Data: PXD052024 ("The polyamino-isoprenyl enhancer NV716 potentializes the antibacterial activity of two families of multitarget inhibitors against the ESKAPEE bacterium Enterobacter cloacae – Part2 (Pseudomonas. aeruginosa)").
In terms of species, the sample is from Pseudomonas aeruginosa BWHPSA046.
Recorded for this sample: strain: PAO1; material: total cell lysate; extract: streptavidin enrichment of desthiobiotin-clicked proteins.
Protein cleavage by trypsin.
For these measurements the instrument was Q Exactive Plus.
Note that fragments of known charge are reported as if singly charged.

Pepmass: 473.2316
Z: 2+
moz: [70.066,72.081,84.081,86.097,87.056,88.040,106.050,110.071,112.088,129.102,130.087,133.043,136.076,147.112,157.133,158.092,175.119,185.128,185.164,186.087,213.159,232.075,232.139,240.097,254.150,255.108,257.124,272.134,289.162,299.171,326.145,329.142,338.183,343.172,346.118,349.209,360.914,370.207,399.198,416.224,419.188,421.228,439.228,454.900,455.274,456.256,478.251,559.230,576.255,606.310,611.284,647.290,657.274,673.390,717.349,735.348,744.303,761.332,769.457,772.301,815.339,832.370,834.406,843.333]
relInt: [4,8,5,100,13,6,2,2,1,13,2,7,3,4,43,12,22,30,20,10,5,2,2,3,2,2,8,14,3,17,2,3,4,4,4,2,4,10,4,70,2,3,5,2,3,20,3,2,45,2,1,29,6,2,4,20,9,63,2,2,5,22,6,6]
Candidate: LANAC[Carbamidomethyl]PSGR [0.99]
PTMs: carbamidomethylation on C5
Formula: C37H64N14O13S
Calculated monoisotopic mass: 944.4498 Da
Share of listed intensity explained: 73%
Backbone bonds with an ion: 7 of 8
Neutral mass: 944.449 Da
Residues the ladder does not order: P6-S7
Peaks accounted for:
immonium P 70.066
immonium L/I 86.097
immonium N 87.056
immonium R-17 112.088
immonium C(cam) 133.043
a2 157.133
y1-17 158.092
y1 175.119
b2 185.128
int. AN 186.087
int. AC[Carbamidomethyl] 232.075
y2 232.139
int. ANA 257.124
b3 299.171
int. NAC[Carbamidomethyl] 346.118
b4 370.207
y4-17 399.198
y4 416.224
y5-17 559.230
y5 576.255
y6 647.290
y7-17 744.303
y7 761.332
y8-17 815.339
y8 832.370